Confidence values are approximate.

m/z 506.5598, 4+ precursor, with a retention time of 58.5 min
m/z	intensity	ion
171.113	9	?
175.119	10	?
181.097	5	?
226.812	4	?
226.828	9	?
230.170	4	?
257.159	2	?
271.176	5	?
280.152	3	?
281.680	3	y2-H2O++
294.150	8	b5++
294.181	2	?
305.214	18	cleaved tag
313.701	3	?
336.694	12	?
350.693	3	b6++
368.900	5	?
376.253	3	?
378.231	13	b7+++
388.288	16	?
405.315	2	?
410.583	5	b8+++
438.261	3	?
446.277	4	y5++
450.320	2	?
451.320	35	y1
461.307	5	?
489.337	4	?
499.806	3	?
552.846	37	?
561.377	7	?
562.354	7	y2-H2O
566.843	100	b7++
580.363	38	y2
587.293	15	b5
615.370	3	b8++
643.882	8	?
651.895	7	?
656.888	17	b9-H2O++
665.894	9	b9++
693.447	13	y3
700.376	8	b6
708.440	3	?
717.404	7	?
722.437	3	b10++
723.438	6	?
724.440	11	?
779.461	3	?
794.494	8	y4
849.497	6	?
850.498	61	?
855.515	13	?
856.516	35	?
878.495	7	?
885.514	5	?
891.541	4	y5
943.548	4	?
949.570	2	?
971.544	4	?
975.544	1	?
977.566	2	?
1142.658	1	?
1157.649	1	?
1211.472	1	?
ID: PGRFELK(tmtpro)PTLEK(tmtpro)
Match confidence: very high, 99%
PTMs: a TMTpro tag on K7 and a TMTpro tag on K12
Formula: C81[13C]14H157N19[15N]4O24
Monoisotopic mass: 2022.2123 Da
Intensity explained: 48%
Order not fixed by the main ion series: P1-E5

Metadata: The sample was digested using trypsin. Tandem mass spectra were obtained on Orbitrap Fusion Lumos.